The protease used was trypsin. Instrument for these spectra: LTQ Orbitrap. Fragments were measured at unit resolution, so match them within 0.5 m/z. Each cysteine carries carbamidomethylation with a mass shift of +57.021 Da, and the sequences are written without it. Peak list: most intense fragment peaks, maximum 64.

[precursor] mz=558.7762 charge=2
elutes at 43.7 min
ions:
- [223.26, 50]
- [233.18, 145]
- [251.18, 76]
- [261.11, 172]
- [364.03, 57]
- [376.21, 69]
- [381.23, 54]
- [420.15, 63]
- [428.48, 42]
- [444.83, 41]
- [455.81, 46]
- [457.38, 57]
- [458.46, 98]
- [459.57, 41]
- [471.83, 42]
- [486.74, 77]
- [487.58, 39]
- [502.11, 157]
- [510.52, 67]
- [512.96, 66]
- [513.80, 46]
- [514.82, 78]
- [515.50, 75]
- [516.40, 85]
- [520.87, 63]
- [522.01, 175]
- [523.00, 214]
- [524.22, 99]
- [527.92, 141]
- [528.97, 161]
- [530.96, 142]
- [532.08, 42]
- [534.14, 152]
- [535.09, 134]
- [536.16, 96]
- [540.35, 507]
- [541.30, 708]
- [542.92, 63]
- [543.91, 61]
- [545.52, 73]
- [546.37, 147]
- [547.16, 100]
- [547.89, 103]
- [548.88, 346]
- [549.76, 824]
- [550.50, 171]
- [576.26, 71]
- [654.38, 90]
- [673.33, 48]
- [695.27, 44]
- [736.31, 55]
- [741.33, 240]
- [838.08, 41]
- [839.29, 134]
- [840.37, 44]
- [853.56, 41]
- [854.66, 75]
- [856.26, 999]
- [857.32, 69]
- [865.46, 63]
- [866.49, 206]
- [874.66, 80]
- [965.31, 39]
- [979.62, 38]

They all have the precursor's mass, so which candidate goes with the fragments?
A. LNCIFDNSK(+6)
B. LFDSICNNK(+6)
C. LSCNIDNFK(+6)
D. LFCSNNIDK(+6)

LFDSICNNK(+6), candidate B. The matched b and y ions number 2 for A, 11 for B, 3 for C and 6 for D.

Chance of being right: 99%
Matched peaks: 233.18 is a2, 261.11 is b2, 376.21 is b3, 381.23 is y3, 502.11 is y8++, 541.30 is y4, 549.76 is precursor-H2O++, 576.26 is b5, 654.38 is y5, 736.31 is b6, 741.33 is y6, 839.29 is y7-NH3, 840.37 is y7-NH3 M+1, 856.26 is y7, 857.32 is y7 M+1